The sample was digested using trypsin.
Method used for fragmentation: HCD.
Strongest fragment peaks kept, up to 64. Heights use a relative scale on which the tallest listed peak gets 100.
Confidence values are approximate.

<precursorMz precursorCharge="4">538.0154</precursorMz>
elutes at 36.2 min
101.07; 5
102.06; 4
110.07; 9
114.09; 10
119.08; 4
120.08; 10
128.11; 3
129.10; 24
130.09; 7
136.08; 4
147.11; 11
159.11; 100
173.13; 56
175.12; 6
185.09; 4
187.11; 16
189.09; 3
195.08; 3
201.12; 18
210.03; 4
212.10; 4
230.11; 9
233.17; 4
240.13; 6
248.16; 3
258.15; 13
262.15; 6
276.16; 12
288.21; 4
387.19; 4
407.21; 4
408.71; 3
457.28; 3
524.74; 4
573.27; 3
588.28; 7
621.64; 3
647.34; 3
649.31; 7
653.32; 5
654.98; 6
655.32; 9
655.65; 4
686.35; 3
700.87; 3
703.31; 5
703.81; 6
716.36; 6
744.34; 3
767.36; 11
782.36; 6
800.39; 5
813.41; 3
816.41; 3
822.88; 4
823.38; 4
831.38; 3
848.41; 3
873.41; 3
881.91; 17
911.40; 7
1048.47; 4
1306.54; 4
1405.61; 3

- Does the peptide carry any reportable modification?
  Modifications to report: none.

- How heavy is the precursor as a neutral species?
  Mass (neutral) 2148.032 Da, computed as (m/z − 1.00728) × 4.

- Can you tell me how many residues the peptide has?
  Its length is 18 residues.

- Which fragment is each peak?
  147.11 [y1 +K], 276.16 [y2 +E], 653.32 [y5 +TFE], 782.36 [y6 +E], 911.40 [y7 +E], 1048.47 [y8 +H], 524.74 [y8++], 1306.54 [y10 +EE], 1405.61 [y11 +V], 703.31 [y11++], 767.36 [y12++ +K], 831.38 [y13++ +Q], 881.91 [y14++ +T], 588.28 [y14+++], 654.98 [y16+++ +TV], 187.11 [b2 +SV], 129.10 [y1-H2O], 130.09 [y1-NH3], 258.15 [y2-H2O], 387.19 [y3-H2O], 822.88 [y13-NH3++], 873.41 [y14-NH3++], 159.11 [a2], 173.13 [internal-VT-CO], 201.12 [internal-VT], 212.10 [internal-TQ-H2O], 230.11 [internal-TQ], 457.28 [internal-VTQK], 101.07 [imm. Q], 102.06 [imm. E], 110.07 [imm. H], 120.08 [imm. F], 655.32 [y16+++ isotope], 703.81 [y11++ isotope], 823.38 [y13-NH3++ isotope]

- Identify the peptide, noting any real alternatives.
  SVTVTQKVEEHEETFEEK (prob. 99%)

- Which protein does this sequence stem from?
  Neurofilament medium polypeptide (Nefm, P08553, Mus musculus), residues 808 to 825 (not unique: other genes encoding it, 1).

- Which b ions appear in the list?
  b2.

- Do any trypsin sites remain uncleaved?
  1, after K7.